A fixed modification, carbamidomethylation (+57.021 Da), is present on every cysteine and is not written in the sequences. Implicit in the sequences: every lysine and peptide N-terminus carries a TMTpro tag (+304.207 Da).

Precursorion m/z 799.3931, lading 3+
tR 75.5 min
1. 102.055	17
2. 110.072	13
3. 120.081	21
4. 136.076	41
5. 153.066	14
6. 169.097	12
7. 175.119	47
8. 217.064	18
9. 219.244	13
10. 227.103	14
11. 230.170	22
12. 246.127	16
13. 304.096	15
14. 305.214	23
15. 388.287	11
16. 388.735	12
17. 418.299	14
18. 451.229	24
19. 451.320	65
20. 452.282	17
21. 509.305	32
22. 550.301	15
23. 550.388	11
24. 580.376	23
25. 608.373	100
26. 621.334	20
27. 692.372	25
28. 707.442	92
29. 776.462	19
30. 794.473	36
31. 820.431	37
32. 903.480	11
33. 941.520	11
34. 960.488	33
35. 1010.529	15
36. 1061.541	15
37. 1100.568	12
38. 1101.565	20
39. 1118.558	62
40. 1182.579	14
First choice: FGVVSM(+15.99)CIGTGM(+15.99)GAAAVFER (confidence 0.99)
Theoretical neutral mass: 2395.1659 Da
Share of listed intensity explained: 64%
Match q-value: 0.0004
Source protein: 3-ketoacyl-CoA thiolase 2, peroxisomal (PED1, Q56WD9)
Location: 419-438
Order not shown by the fragments: M6-M12, G13-A14, F18-E19
Fragment assignments: 175.119: y1 | 451.229: y3 | 550.301: y4 | 621.334: y5 | 692.372: y6 | 820.431: y8 | 452.282: b1 | 509.305: b2 | 608.373: b3 | 707.442: b4 | 794.473: b5 | 960.488: y10-CH4SO | 1061.541: y11-CH4SO | 1118.558: y12-CH4SO | 776.462: b5-H2O | 580.376: a3 | 102.055: immonium E | 120.081: immonium F | 305.214: whole tag

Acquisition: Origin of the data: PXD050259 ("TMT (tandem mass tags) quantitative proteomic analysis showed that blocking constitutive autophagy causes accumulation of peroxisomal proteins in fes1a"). Derived from Arabidopsis thaliana. Experimental condition: material: seedlings; medium: MS solid medium. The proteins had been digested by trypsin. Mass spectrometer Q Exactive HF, fragmentation HCD.